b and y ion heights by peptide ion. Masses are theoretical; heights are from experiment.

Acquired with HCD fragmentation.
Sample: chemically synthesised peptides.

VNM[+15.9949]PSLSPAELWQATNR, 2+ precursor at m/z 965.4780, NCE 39
175.12(177) <y1>,214.12(619) <b2>,289.16(77) <y2>,361.15(218) <b3>,390.21(116) <y3>,
461.25(195) <y4>,589.31(155) <y5>,775.38(237) <y6>,888.47(270) <y7>,1017.51(85) <y8>,
1088.55(77) <y9>,1185.60(999) <y10>,1272.63(593) <y11>,1385.72(163) <y12>,1472.75(112) <y13>,
1569.80(442) <y14>

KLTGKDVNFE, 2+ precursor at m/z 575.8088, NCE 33
148.06(463) <y1>,242.19(389) <b2>,295.13(999) <y2>,322.19(13) <b6++>,343.23(158) <b3>,
371.73(60) <b7++>,409.17(64) <y3>,428.75(84) <b8++>,502.28(183) <b9++>,508.24(17) <y4>,
528.35(95) <b5>,623.27(9) <y5>,643.38(58) <b6>,742.45(152) <b7>,751.36(28) <y6>,
808.38(100) <y7>,856.49(236) <b8>,909.43(412) <y8>,1003.56(42) <b9>,1022.52(172) <y9>

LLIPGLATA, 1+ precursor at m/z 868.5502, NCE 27
191.10(4) <y2>,227.18(41) <b2>,262.14(3) <y3>,340.26(17) <b3>,375.22(5) <y4>,
432.25(4) <y5>,437.31(5) <b4>,494.33(70) <b5>,529.30(999) <y6>,607.42(55) <b6>,
642.38(80) <y7>,678.45(60) <b7>,755.47(1) <y8>,779.50(24) <b8>

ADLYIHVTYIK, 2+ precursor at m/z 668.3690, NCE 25
147.11(310) <y1>,187.07(89) <b2>,260.20(140) <y2>,300.16(572) <b3>,380.72(84) <y6++>,
423.26(120) <y3>,437.26(131) <y7++>,457.24(6) <b8++>,463.22(423) <b4>,518.79(382) <y8++>,
524.31(265) <y4>,538.77(14) <b9++>,575.34(999) <y9++>,576.30(145) <b5>,595.32(3) <b10++>,
623.38(244) <y5>,632.85(200) <y10++>,713.36(151) <b6>,760.44(898) <y6>,812.43(152) <b7>,
873.52(575) <y7>,913.48(95) <b8>,1036.58(288) <y8>,1076.54(110) <b9>,1149.67(51) <y9>,
1189.63(143) <b10>,1264.69(10) <y10>

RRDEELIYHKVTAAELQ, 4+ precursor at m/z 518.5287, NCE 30
147.08(738) <y1>,214.62(70) <b3++>,260.16(166) <y2>,279.14(22) <b4++>,313.21(6) <b2>,
343.66(37) <b5++>,400.21(22) <b6++>,428.24(13) <b3>,447.57(48) <b10+++>,456.75(59) <b7++>,
460.24(5) <y4>,480.60(41) <b11+++>,514.28(46) <b12+++>,537.96(136) <b13+++>,538.28(166) <b8++>,
561.64(328) <b14+++>,604.65(999) <b15+++>,606.81(159) <b9++>,642.35(328) <b16+++>,670.86(77) <b10++>,
720.39(35) <b11++>,770.92(26) <b12++>,806.43(37) <b13++>,841.95(36) <b14++>,906.47(174) <b15++>,
1075.55(9) <b8>

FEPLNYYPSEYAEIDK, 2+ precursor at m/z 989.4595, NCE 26
147.11(27) <y1>,262.14(63) <y2>,277.12(157) <b2>,374.17(64) <b3>,375.22(54) <y3>,
487.26(36) <b4>,504.27(42) <y4>,526.25(12) <y9++>,575.30(52) <y5>,601.30(43) <b5>,
607.78(14) <y10++>,738.37(65) <y6>,746.34(18) <y12++>,764.36(103) <b6>,802.88(7) <y13++>,
851.40(825) <y14++>,867.41(20) <y7>,915.93(8) <y15++>,927.42(60) <b7>,954.44(50) <y8>,
1051.49(999) <y9>,1214.56(502) <y10>,1240.55(4) <b10>,1377.62(202) <y11>,1474.65(16) <b12>,
1491.66(238) <y12>,1604.75(37) <y13>,1701.80(77) <y14>

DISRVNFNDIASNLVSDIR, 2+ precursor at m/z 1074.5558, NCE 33
175.12(137) <y1>,229.12(28) <b2>,288.20(999) <y2>,316.15(17) <b3>,403.23(15) <y3>,
472.25(44) <b4>,490.26(30) <y4>,531.25(4) <b9++>,571.32(7) <b5>,587.80(6) <b10++>,
589.33(17) <y5>,623.31(13) <b11++>,685.36(18) <b6>,702.41(8) <y6>,723.85(6) <b13++>,
780.39(33) <b14++>,816.46(5) <y7>,832.43(6) <b7>,903.49(23) <y8>,916.98(6) <y16++>,
946.47(34) <b8>,960.50(8) <y17++>,974.53(57) <y9>,1017.04(229) <y18++>,1061.50(255) <b9>,
1087.61(232) <y10>,1174.59(27) <b10>,1202.64(19) <y11>,1245.62(19) <b11>,1316.68(19) <y12>,
1446.70(13) <b13>,1463.75(15) <y13>,1577.79(21) <y14>,1658.85(6) <b15>,1676.86(15) <y15>,
1745.88(7) <b16>,1860.91(77) <b17>

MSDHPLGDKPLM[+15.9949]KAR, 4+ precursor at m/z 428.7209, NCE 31
175.12(114) <y1>,219.08(17) <b2>,246.16(64) <y2>,366.22(223) <y6++>,374.25(65) <y3>,
414.57(168) <y11+++>,430.26(201) <y7++>,460.26(195) <y12+++>,471.17(20) <b4>,487.78(21) <y8++>,
498.60(36) <y13+++>,516.29(320) <y9++>,521.29(101) <y4>,527.61(566) <y14+++>,572.83(258) <y10++>,
621.36(999) <y11++>,634.37(59) <y5>,731.42(280) <y6>,859.52(62) <y7>,1031.57(53) <y9>

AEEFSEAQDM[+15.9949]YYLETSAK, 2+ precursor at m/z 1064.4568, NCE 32
147.11(120) <y1>,201.09(999) <b2>,218.15(141) <y2>,305.18(220) <y3>,330.13(888) <b3>,
406.23(523) <y4>,477.20(171) <b4>,535.27(579) <y5>,648.36(618) <y6>,693.27(109) <b6>,
718.32(100) <y12++>,811.42(378) <y7>,974.48(301) <y8>,1121.52(86) <y9>,1236.55(422) <y10>,
1364.60(310) <y11>,1435.64(440) <y12>,1651.72(169) <y14>

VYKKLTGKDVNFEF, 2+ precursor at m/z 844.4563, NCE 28
166.09(37) <y1>,263.14(128) <b2>,295.13(76) <y2>,391.23(66) <b3>,442.20(65) <y3>,
519.33(166) <b4>,556.24(40) <y4>,566.84(81) <b10++>,623.86(166) <b11++>,632.41(250) <b5>,
697.40(495) <b12++>,713.39(228) <y12++>,733.46(140) <b6>,761.92(999) <b13++>,794.92(52) <y13++>,
898.43(36) <y7>,918.58(87) <b8>,955.45(147) <y8>,1033.60(70) <b9>,1056.50(215) <y9>,
1132.67(180) <b10>,1169.58(213) <y10>,1246.72(109) <b11>,1297.68(186) <y11>,1393.78(57) <b12>

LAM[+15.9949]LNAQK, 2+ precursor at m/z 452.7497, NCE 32
147.11(313) <y1>,185.13(659) <b2>,275.17(202) <y2>,332.16(323) <b3>,346.21(340) <y3>,
360.69(151) <y6++>,396.21(140) <y7++>,445.25(28) <b4>,460.25(563) <y4>,573.34(999) <y5>,
630.33(57) <b6>,720.37(893) <y6>,791.41(752) <y7>

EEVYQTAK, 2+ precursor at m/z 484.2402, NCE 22
147.11(106) <y1>,218.15(132) <y2>,259.09(189) <b2>,305.66(91) <y5++>,319.20(420) <y3>,
355.20(332) <y6++>,358.16(42) <b3>,447.26(479) <y4>,610.32(999) <y5>,709.39(454) <y6>,
750.33(89) <b6>,838.43(12) <y7>